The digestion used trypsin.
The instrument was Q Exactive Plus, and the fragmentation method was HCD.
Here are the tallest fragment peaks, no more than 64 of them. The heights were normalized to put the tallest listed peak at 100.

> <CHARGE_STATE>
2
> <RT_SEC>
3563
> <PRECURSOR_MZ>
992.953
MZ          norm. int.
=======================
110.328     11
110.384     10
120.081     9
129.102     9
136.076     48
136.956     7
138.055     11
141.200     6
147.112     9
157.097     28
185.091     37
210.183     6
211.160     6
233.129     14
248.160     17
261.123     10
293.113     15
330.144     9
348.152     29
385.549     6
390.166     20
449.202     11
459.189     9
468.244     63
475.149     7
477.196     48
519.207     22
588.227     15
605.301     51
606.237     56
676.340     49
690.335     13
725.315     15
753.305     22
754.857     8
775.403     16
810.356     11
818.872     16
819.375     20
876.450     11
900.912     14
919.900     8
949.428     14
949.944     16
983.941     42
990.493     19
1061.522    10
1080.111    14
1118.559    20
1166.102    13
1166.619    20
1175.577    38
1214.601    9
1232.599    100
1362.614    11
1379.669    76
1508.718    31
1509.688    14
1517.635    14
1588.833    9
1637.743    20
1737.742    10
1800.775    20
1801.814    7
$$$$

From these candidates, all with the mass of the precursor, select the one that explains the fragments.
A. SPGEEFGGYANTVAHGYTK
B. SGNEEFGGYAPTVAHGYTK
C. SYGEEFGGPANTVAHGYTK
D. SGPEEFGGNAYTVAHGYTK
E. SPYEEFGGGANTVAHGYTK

Pick E, SPYEEFGGGANTVAHGYTK. Matches among the b and y ions: 14 for A, 10 for B, 12 for C, 10 for D and 27 for E.

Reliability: 0.99
Annotation:
1232.599  y13
1379.669  y14
468.244  y4
606.237  b5
605.301  y5
676.340  y6
477.196  b4
136.076  imm(Y)
983.941  parent-H2O 2+
1175.577  y12
185.091  b2
1508.718  y15
348.152  b3
157.097  a2
753.305  b6
519.207  int(PYEE)
390.166  int(PYE)
1118.559  y11
1637.743  y16
819.375  y16 2+
990.493  y9
248.160  y2
775.403  y7
725.315  a6
293.113  int(YE)
588.227  b5-H2O
900.912  y17 2+
949.428  y18 2+
233.129  int(PY-CO)
690.335  y14 2+
876.450  y8
449.202  a4
261.123  int(PY)
1061.522  y10
1737.742  b17
147.112  y1
129.102  y1-H2O
459.189  b4-H2O
1214.601  y13-H2O
120.081  imm(F)
330.144  b3-H2O
754.857  y15 2+
919.900  b18 2+